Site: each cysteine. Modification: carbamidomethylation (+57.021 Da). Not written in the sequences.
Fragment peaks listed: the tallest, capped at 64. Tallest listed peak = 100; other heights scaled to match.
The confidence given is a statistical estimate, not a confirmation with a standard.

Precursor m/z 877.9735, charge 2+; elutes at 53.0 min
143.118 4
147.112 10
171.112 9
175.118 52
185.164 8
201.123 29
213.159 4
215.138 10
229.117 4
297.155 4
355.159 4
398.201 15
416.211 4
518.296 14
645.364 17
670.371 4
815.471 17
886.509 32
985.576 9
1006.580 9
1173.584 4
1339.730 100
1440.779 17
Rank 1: GGTVTPEQVAGIAGASIAR, fairly high
Elemental formula: C74H127N23O26 | Calculated monoisotopic mass: 1753.9323 Da | Matched intensity: 83% | Bond coverage: 7 of 18 | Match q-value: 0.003 | Observed mass: 1753.932 Da
Peak identities: int VA-CO (143.118); int VA (171.112); y1 (175.118); int TV (201.123); b4-H2O (297.155); int PEQ (355.159); b5-H2O (398.201); b5 (416.211); y7 (645.364); y14^2 (670.371); y9 (815.471); y10 (886.509); y11 (985.576); y14 (1339.730); y15 (1440.779)

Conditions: Experimental condition: organism: Homo sapiens; material: dental calculus (ancient). Proteins were proteolysed with trypsin. Instrument for these spectra: Q Exactive HF.